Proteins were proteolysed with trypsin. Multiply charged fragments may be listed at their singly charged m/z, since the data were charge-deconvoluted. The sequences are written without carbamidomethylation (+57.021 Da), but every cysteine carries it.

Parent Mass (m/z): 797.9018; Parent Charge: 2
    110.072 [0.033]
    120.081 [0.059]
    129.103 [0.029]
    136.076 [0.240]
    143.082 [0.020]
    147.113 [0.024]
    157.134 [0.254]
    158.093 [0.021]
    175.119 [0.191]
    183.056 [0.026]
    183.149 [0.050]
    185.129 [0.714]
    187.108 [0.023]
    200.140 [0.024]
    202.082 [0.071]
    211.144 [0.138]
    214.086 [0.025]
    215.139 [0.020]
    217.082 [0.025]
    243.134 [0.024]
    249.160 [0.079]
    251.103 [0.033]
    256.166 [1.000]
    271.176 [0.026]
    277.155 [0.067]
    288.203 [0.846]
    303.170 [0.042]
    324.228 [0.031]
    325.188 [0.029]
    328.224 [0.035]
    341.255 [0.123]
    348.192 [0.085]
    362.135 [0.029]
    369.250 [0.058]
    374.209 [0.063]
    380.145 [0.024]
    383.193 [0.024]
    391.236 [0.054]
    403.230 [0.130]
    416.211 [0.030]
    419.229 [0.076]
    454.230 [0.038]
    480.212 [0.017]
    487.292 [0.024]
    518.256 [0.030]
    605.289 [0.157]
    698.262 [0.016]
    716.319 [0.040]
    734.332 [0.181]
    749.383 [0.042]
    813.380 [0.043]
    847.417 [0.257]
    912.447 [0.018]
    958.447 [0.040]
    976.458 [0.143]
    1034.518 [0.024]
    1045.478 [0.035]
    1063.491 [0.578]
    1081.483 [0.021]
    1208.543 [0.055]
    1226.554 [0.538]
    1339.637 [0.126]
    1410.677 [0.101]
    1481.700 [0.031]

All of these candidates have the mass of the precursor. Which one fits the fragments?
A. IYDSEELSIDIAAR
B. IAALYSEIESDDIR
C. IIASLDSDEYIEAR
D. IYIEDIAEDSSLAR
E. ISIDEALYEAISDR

Answer: B
Compare the matched b and y ions: 3 for A, 16 for B, 2 for C, 3 for D and 3 for E.

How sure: confident
Peaks accounted for:
256.166: b_3+
288.203: y_2+
185.129: b_2+
1063.491: y_9+
1226.554: y_10+
847.417: y_7+
157.134: a_2+
136.076: imm. Y
175.119: y_1+
734.332: y_6+
605.289: y_5+
976.458: y_8+
403.230: y_3+
1339.637: y_11+
341.255: a_4+
1410.677: y_12+
348.192: internal ALY
249.160: internal LY-CO
419.229: internal AALY
277.155: internal LY
369.250: b_4+
1208.543: y_10-H2O+
716.319: y_6-H2O+
958.447: y_8-H2O+
1045.478: y_9-H2O+
251.103: internal YS
1481.700: y_13+
518.256: y_4+
362.135: internal YSE-H2O
271.176: y_2-NH3+
217.082: internal SE
380.145: internal YSE
243.134: internal EI
158.093: y_1-NH3+
143.082: internal AA
215.139: internal EI-CO